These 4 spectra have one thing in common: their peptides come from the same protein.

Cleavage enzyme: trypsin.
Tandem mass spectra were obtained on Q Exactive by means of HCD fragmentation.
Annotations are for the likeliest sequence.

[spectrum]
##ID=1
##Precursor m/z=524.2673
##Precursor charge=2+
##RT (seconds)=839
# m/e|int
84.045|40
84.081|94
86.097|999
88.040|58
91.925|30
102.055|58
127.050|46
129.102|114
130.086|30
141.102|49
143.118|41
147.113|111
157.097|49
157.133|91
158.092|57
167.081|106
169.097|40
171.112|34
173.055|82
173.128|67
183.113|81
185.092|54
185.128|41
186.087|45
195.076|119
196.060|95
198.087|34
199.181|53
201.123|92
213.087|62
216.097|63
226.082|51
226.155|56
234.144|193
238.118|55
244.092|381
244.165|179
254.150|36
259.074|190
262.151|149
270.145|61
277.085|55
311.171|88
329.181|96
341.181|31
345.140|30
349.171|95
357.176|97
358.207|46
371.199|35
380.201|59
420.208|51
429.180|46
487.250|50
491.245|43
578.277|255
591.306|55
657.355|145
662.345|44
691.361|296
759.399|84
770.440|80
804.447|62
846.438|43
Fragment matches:
  147.113 y1
  234.144 y2
  349.171 y3
  420.208 y4
  491.245 y5
  578.277 y6
  691.361 y7
  804.447 y8
  173.055 b2
  244.092 b3
  357.176 b4
  129.102 y1-H2O
  130.086 y1-NH3
  226.082 b3-H2O
  216.097 a3
  329.181 a4
  157.133 int. AI-CO
  173.128 int. IS-CO
  183.113 int. IS-H2O
  185.128 int. AI
  201.123 int. IS
  345.140 int. SAAD
  84.081 imm K-NH3
  86.097 imm L/I
  88.040 imm D
Proposed peptide: GDAIISAADSK
Confidence: confident, 99%

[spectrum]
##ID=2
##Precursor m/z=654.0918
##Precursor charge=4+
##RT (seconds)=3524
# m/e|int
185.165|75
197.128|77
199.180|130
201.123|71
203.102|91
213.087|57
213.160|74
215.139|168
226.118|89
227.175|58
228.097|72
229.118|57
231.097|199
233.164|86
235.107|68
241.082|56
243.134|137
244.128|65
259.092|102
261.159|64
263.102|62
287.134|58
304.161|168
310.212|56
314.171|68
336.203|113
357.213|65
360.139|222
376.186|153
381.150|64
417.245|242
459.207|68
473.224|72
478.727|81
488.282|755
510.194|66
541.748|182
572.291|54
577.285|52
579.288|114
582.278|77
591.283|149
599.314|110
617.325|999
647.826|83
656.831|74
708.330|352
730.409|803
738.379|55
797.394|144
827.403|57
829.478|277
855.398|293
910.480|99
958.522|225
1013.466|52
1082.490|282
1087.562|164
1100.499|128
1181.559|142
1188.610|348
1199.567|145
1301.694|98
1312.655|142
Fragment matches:
  304.161 y2
  417.245 y3
  488.282 y4
  617.325 y5
  730.409 y6
  829.478 y7
  958.522 y8
  1087.562 y9
  1188.610 y10
  1301.694 y11
  336.203 b3
  579.288 b6
  708.330 b7
  855.398 b8
  478.727 b9^2+
  1013.466 b10
  1100.499 b11
  1199.567 b12
  1312.655 b13
  656.831 b13^2+
  287.134 y2-NH3
  599.314 y5-H2O
  1082.490 b11-H2O
  541.748 b11-H2O^2+
  1181.559 b12-H2O
  591.283 b12-H2O^2+
  647.826 b13-H2O^2+
  827.403 a8
  185.165 int. VL-CO
  197.128 int. IT-H2O
  199.180 int. LI-CO
  201.123 int. EV-CO
  203.102 int. TE-CO
  213.087 int. TE-H2O
  213.160 int. VL
  215.139 int. IT
  226.118 int. GSV-H2O
  227.175 int. LI
  229.118 int. EV
  231.097 int. TE
  241.082 int. EE-H2O
  243.134 int. IE
  244.128 int. GSV
  259.092 int. EE
  314.171 int. IEA
  357.213 int. GSVL
  360.139 int. TEE
  381.150 int. HGGE
  459.207 int. TEEV
  473.224 int. ITEE
Proposed peptide: VVHGGEEFTGSVLITEEVIEALER
Confidence: confident, 99%

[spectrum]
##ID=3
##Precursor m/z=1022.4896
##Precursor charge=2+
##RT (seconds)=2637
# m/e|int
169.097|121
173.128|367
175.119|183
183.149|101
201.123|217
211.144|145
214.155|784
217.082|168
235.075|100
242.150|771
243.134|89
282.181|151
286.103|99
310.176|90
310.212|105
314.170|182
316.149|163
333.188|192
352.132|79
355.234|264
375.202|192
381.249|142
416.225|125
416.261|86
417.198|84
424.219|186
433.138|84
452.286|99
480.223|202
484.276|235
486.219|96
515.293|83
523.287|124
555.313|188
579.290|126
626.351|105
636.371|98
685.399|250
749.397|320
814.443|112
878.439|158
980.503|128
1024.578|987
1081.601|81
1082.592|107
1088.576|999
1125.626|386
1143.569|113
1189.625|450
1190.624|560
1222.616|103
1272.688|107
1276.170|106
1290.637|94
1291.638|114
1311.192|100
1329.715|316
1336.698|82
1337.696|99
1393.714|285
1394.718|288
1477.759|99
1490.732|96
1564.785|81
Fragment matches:
  175.119 y1
  333.188 y3
  480.223 y4
  579.290 y5
  749.397 y7
  878.439 y8
  1088.576 y10
  1189.625 y11
  1336.698 y12
  1393.714 y13
  201.123 b2
  316.149 b3
  417.198 b4
  416.225 y4-CH4SO
  515.293 y5-CH4SO
  685.399 y7-CH4SO
  814.443 y8-CH4SO
  1024.578 y10-CH4SO
  1125.626 y11-CH4SO
  1272.688 y12-CH4SO
  1329.715 y13-CH4SO
  486.219 b5-H2O
  173.128 a2
  352.132 int. M[Oxidation]GF
  1190.624 y11 13C
  1337.696 y12 13C
  1394.718 y13 13C
Proposed peptide: SIDTSM[Oxidation]GFTPLEGLVM[Oxidation]GTR
Confidence: confident, 99%

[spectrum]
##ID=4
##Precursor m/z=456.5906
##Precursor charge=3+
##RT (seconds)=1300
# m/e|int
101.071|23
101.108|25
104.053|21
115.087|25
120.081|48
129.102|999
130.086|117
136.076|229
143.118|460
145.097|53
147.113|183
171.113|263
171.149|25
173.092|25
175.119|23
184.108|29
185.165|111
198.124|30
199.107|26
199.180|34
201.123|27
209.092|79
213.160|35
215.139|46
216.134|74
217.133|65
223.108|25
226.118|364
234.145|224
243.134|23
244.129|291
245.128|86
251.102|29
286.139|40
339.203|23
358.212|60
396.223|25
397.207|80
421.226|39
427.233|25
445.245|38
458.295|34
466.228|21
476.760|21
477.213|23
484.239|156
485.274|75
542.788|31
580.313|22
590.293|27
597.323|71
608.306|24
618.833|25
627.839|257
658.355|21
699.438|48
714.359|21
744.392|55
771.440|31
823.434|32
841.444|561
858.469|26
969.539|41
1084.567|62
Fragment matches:
  147.113 y1
  234.145 y2
  397.207 y3
  199.107 y3^2+
  484.239 y4
  597.323 y5
  744.392 y6
  841.444 y7
  421.226 y7^2+
  969.539 y8
  485.274 y8^2+
  1084.567 y9
  542.788 y9^2+
  627.839 y11^2+
  171.113 b2
  771.440 b7
  129.102 y1-H2O
  130.086 y1-NH3
  216.134 y2-H2O
  466.228 y4-H2O
  823.434 y7-H2O
  476.760 y8-NH3^2+
  618.833 y11-H2O^2+
  143.118 a2
  201.123 int. LS
  217.133 int. PF-CO
  223.108 int. SY-CO
  244.129 int. DK
  245.128 int. PF
  251.102 int. SY
  286.139 int. GLD
  358.212 int. PFL
  445.245 int. PFLS
  608.306 int. PFLSY
  101.108 imm K
  120.081 imm F
  136.076 imm Y
Proposed peptide: IGLDKPFLSYSK
Confidence: confident, 99%

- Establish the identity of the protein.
  Acetate kinase (ackA, B5Y7W0, Coprothermobacter proteolyticus).

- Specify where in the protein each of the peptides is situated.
  IGLDKPFLSYSK (34-45), VVHGGEEFTGSVLITEEVIEALER (92-115), SIDTSMGFTPLEGLVMGTR (223-241), GDAIISAADSK (364-374).

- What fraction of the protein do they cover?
  Residues covered: 66; residues in the protein: 400; coverage: 16%.